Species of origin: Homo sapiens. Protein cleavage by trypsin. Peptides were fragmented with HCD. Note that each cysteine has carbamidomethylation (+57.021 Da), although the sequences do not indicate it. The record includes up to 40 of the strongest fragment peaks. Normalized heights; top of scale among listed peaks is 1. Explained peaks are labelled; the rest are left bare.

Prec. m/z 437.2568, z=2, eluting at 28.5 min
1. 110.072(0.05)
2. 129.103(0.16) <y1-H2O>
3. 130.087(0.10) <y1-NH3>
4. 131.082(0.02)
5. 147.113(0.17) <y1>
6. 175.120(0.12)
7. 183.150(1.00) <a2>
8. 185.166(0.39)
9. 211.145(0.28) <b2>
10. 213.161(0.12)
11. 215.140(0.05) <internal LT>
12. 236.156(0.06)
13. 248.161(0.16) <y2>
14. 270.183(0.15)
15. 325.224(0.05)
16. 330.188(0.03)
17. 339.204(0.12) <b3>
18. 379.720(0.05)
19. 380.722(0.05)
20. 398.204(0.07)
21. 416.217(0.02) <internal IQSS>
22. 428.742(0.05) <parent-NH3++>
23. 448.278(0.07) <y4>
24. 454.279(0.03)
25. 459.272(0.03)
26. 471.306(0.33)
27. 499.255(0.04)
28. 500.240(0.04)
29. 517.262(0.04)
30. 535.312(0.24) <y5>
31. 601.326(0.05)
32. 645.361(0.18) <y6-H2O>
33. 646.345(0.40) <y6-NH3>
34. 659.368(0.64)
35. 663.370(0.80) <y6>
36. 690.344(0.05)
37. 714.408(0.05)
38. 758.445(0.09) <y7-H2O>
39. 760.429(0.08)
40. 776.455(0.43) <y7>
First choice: PIQSSLTK, probability 0.99
Elemental formula: C38H68N10O13
Monoisotopic mass: 872.4967 Da
Precursor error: +2.6 ppm
Explained intensity: 63%
Species: Homo sapiens
Observed mass: 872.499 Da